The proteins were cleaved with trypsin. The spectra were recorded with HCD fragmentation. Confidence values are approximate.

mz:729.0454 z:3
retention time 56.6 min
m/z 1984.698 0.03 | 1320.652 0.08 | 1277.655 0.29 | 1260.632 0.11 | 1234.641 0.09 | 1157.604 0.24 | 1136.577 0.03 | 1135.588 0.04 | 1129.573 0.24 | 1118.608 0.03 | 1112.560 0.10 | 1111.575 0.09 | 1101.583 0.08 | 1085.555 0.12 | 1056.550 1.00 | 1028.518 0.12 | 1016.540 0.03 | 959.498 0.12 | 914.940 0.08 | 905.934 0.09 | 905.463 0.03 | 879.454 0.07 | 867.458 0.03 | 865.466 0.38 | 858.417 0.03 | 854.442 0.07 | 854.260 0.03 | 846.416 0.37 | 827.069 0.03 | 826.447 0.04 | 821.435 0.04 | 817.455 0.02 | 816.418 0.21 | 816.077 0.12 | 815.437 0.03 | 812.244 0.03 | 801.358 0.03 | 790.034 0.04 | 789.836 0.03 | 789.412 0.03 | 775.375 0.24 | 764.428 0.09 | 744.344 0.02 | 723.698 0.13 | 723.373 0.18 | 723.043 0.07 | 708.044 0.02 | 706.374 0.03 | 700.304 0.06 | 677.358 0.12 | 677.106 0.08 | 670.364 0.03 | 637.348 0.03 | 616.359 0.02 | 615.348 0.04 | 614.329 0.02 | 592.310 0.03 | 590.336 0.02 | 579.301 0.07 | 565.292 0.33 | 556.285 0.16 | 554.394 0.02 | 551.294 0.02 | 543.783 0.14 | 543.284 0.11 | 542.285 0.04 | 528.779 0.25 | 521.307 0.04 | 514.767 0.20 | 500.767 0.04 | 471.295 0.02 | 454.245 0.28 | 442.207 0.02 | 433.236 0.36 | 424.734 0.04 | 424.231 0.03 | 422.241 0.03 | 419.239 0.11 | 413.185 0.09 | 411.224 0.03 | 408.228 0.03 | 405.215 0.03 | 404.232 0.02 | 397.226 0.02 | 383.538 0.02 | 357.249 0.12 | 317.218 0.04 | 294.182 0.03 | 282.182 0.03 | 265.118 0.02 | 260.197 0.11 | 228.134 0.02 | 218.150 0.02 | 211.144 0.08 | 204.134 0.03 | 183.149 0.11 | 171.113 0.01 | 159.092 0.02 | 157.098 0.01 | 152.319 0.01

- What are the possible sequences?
  (+43.01)-LNVRTTHYTPLAC(+57.02)GSNPLK (0.99)

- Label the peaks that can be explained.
  b1+ (157.098), internal PL-CO (183.149), internal PL (211.144), y2+ (260.197), internal YT (265.118), internal PLA (282.182), y3+ (357.249), b7-H2O++ (424.231), b7++ (433.236), y4+ (471.295), b8++ (514.767), y10++ (528.779), b9-H2O++ (556.285), b9++ (565.292), y11++ (579.301), y6+ (615.348), b11++ (670.364), prec-H2O+++ (723.043), prec-NH3+++ (723.373), y7+ (775.375), y8+ (846.416), b7+ (865.466), b16-H2O++ (905.934), b16++ (914.940), y9+ (959.498), b8+ (1028.518), y10+ (1056.550), a9+ (1101.583), b9-H2O+ (1111.575), b9-NH3+ (1112.560), b9+ (1129.573), y11+ (1157.604), y12+ (1320.652)

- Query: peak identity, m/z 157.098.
  Assignment for m/z 157.098: b1+, i.e. the first residue (L), charge 1+.